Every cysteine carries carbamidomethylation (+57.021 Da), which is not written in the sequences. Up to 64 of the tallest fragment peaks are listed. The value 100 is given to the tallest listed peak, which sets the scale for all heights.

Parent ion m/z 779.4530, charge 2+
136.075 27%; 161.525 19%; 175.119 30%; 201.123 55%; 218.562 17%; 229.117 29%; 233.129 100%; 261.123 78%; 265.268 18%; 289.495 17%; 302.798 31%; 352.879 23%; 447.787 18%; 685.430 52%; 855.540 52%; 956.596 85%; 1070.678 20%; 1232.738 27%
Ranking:
1. DLPYLTGLGINIIR (prob. 0.90)
Modified residues: none | Monoisotopic mass: 1556.8926 Da | Error: -0.8 ppm | Intensity explained: 77% | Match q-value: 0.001 | From protein: X8 domain-containing protein (PROFUN_12155, A0A2P6N8B9) | Residues: 62-75 | Measured neutral mass: 1556.891 Da
What each peak is: immonium Y = 136.075 | y1 = 175.119 | a2 = 201.123 | b2 = 229.117 | internal PY-CO = 233.129 | internal PY = 261.123 | y6 = 685.430 | y8 = 855.540 | y9 = 956.596 | y11 = 1232.738

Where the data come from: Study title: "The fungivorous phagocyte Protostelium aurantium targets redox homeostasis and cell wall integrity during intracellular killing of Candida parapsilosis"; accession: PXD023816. The study's record names Lodderomyces parapsilosis and Planoprotostelium fungivorum. Conditions of this sample: material: amoeba trophozoite cytoplasmic granules; medium: 2 mM phosphate buffer with Candida parapsilosis as food; extract: 2% acetic acid extract of membrane pellet, 10 kDa concentrated. The peptides come from proteins digested with trypsin. The experiment used Q Exactive HF as its mass spectrometer.